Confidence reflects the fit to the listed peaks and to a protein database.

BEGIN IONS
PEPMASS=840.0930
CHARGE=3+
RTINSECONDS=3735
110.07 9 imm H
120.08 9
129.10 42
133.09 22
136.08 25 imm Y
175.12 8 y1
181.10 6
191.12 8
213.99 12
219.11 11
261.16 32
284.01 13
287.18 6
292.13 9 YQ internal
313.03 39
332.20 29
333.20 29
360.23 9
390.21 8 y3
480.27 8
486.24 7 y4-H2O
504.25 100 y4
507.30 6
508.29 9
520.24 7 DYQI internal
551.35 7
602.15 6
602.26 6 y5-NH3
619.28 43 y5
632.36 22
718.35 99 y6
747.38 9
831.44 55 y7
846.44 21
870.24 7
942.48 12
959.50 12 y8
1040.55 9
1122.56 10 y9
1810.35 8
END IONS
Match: KTATQTGHTLLEDYQIVDNSQR
Posterior probability: 90%
Chemical formula: C106H172N32O39 | Mass error: +4.5 ppm | Protein match: Spartin (SPART, Q8N0X7) | Stretches of unproven order: K1-D13, S20-Q21

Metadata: The sample under study is from Homo sapiens. The protein sample was treated with trypsin for digestion. Method used for fragmentation: HCD.